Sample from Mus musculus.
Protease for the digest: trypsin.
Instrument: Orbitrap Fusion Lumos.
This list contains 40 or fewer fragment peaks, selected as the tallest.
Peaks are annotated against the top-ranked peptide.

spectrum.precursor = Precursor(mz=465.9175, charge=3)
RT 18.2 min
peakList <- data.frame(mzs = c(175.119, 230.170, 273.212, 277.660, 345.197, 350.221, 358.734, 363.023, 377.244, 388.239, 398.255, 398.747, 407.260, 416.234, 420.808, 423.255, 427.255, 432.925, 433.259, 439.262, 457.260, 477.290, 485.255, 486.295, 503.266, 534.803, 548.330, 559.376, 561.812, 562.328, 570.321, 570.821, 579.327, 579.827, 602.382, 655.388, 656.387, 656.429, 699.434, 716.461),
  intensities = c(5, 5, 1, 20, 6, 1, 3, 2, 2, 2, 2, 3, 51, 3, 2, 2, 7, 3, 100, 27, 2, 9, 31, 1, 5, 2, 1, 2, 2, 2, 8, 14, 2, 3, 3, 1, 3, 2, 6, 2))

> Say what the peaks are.
- 175.119: y1+
- 716.461: y4+
- 358.734: y4++
- 407.260: y5++
- 345.197: b1+
- 416.234: b2+
- 602.382: y3-NH3+
- 699.434: y4-NH3+
- 350.221: y4-NH3++
- 398.255: y5-H2O++
- 398.747: y5-NH3++
- 477.290: y7-H3PO4++
- 485.255: b3-H3PO4+
- 562.328: b7-H3PO4++
- 388.239: a2+
- 433.259: prec-H3PO4+++
- 230.170: cleaved tag

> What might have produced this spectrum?
(+229.16)-DAS(+79.97)PPSK(+229.16)R (very high)